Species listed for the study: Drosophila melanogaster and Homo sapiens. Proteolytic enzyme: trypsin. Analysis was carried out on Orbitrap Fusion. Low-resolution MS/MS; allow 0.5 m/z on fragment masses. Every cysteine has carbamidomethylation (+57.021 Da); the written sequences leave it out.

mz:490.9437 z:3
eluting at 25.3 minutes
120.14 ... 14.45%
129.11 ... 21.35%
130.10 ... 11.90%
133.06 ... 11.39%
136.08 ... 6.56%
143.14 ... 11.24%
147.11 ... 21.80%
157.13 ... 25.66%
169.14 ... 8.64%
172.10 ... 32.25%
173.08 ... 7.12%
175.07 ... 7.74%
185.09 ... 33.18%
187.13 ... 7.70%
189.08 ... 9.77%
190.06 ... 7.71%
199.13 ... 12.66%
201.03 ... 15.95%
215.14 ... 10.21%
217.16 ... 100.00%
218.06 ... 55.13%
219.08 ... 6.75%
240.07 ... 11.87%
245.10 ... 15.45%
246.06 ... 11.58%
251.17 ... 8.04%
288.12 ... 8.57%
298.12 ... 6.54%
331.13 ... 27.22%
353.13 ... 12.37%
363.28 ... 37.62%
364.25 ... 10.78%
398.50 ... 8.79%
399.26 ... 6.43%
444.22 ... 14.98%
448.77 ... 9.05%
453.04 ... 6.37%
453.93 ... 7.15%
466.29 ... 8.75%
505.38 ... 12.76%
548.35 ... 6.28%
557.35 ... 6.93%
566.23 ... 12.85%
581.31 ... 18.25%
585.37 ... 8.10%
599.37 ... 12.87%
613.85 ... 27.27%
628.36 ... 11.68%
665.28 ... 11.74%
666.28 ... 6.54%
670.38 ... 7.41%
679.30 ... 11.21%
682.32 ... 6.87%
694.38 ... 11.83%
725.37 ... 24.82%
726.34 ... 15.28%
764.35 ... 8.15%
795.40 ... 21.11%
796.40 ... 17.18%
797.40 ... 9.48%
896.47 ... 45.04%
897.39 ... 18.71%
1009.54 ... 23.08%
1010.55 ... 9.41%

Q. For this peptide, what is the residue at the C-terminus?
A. Lysine, i.e. K.

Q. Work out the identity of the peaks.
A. 147.11: y1, 201.03: y2-NH3, 217.16: a2, 218.06: y2, 245.10: b2, 331.13: y3, 398.50: y7++, 444.22: y4, 448.77: y8++, 505.38: y9++ or b9-H2O++, 581.31: y5, 585.37: y10++, 613.85: y11++, 670.38: y12++, 694.38: y6, 795.40: y7, 896.47: y8, 897.39: y8 isotope, 1009.54: y9, 1010.55: y9 isotope

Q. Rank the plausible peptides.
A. MLGCITTLHLLAK, probability 99%

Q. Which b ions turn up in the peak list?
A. b2.